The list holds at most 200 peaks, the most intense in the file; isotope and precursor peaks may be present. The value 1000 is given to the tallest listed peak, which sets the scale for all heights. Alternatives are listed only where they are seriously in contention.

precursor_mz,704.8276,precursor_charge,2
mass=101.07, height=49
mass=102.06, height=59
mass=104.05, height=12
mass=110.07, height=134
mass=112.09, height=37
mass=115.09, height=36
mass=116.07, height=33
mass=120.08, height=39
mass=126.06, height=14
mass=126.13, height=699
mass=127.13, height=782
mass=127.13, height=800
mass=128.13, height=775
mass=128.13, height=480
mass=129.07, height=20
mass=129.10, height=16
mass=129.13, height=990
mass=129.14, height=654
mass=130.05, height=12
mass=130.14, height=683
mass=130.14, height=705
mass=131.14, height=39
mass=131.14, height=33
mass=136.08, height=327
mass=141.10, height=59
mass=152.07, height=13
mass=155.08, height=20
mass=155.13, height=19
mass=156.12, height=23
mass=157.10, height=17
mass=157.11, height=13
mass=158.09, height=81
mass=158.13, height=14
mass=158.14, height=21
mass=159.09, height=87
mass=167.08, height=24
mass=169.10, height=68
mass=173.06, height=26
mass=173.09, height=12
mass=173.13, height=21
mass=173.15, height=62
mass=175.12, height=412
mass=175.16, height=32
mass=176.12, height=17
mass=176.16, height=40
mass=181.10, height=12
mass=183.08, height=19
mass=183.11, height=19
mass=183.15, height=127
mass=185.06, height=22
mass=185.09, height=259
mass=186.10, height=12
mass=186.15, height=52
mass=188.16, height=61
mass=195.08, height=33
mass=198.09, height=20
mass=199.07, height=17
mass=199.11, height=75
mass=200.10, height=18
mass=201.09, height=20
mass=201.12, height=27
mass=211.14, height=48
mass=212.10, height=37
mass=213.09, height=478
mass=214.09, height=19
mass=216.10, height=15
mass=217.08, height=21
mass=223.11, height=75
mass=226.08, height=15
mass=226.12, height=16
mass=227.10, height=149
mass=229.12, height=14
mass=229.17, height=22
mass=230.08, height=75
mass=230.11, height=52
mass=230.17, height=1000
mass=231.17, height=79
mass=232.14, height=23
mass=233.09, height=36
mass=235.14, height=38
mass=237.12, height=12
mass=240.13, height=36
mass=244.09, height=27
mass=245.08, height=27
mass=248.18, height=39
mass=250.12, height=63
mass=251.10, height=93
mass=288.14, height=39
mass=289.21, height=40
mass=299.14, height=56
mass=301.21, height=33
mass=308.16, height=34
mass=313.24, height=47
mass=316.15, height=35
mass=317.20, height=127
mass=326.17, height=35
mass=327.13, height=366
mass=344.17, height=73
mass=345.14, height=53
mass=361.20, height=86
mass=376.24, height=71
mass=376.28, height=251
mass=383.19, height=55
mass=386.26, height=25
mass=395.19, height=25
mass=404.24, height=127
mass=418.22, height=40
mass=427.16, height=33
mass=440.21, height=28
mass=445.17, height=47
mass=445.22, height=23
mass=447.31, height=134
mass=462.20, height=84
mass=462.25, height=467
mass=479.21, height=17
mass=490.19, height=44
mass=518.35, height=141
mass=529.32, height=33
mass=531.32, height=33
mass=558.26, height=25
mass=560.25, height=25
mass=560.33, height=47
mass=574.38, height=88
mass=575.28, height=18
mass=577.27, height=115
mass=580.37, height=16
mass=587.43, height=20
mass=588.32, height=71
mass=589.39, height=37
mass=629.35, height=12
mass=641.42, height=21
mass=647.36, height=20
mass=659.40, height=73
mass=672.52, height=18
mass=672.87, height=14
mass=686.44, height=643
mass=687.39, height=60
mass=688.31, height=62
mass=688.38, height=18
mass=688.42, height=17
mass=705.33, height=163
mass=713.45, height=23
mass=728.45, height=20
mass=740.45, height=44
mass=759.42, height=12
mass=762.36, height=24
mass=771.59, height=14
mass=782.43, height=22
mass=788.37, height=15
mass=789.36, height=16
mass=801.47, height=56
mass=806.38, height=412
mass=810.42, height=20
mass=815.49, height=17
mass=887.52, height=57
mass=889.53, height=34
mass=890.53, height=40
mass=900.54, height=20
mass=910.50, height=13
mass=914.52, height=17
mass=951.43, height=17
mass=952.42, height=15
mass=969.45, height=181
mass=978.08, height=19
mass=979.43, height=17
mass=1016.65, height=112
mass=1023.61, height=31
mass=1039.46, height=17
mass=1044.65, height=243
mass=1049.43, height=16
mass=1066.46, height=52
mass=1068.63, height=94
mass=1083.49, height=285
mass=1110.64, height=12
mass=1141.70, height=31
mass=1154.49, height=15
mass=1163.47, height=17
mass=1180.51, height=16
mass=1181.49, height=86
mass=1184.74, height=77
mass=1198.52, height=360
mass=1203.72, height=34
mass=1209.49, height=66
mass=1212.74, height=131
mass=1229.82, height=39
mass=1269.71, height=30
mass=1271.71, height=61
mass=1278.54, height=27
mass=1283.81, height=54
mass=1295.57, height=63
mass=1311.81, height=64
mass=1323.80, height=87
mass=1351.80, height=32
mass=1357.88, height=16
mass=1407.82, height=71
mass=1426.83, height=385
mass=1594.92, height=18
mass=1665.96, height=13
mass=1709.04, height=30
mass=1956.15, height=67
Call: LPDNYTQDTWR [0.99]
Mods: none
Mass error: -0.9 ppm
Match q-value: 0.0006
From protein: Cullin-4A (CUL4A, Q13619)
Order not shown by the fragments: T6-Q7
Peak annotations:
y1+: 175.12
y2+: 361.20
y3+: 462.25
y4+: 577.27
y6+: 806.38
y7+: 969.45
y8+: 1083.49
y9+: 1198.52
y10+: 1295.57
b2+: 211.14
b3+: 326.17
b4+: 440.21
y1-H2O+: 157.11
y1-NH3+: 158.09
y2-NH3+: 344.17
y3-NH3+: 445.22
y4-NH3+: 560.25
y5-NH3+: 688.31
y6-H2O+: 788.37
y6-NH3+: 789.36
y7-H2O+: 951.43
y7-NH3+: 952.42
y8-NH3+: 1066.46
y9-H2O+: 1180.51
y9-NH3+: 1181.49
y10-NH3+: 1278.54
b3-H2O+: 308.16
a2+: 183.15
internal PDN: 327.13
internal TQD: 345.14
internal PDNY: 490.19
imm. Q: 101.07
imm. R-NH3: 112.09
imm. Y: 136.08
imm. W: 159.09
reporter: 126.13
reporter: 127.13
reporter: 127.13
reporter: 128.13
reporter: 128.13
reporter: 129.13
reporter: 129.14
reporter: 130.14
reporter: 130.14
reporter: 131.14
reporter: 131.14
y1+ isotope: 176.12

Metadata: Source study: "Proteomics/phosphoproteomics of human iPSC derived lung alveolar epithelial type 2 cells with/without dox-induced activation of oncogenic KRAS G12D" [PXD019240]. Organism(s): Homo sapiens. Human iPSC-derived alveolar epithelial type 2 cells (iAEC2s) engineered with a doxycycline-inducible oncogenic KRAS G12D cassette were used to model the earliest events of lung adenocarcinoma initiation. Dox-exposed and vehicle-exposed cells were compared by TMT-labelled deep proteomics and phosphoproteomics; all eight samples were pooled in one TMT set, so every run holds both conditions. Enzyme: trypsin. Acquired on Q Exactive HF-X. The software merged each recognised isotope cluster into one peak at charge 1.